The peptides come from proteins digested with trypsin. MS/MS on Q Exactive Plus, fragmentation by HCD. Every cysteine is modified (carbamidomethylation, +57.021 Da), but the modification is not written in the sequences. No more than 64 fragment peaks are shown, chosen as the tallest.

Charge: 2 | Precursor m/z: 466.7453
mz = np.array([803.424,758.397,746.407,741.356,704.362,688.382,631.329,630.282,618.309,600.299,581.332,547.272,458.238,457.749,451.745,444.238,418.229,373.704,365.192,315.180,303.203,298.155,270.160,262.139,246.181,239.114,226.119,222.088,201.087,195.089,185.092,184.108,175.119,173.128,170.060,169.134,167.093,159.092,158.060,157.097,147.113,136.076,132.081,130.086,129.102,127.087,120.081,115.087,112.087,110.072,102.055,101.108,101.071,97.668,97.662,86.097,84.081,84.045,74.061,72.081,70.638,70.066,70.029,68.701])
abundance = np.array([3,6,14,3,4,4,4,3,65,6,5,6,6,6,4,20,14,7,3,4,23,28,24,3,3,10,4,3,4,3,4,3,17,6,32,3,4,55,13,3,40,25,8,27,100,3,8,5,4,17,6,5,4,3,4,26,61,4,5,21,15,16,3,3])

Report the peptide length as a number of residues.
Residue count: 8.

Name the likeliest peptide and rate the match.
WKAEN(+0.98)GVK
Est. probability: 0.99
Other contenders: none

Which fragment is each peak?
ion	m/z
y1-H2O+	129.102
y6+	618.309
Imm-K-NH3	84.081
Imm-W	159.092
y1+	147.113
b2-NH3+	298.155
y1-NH3+	130.086
y3+	303.203
Imm-V	72.081
y4+	418.229
y7+	746.407
y7++	373.704
y6-H2O+	600.299
precursor-NH3++	458.238
y5+	547.272
Imm-E	102.055
Imm-K	101.108
b2+	315.180
Imm-E-H2O	84.045
y2+	246.181
y7-NH3++	365.192
b5+	630.282

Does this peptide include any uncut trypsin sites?
The number of missed sites is 1: after K2.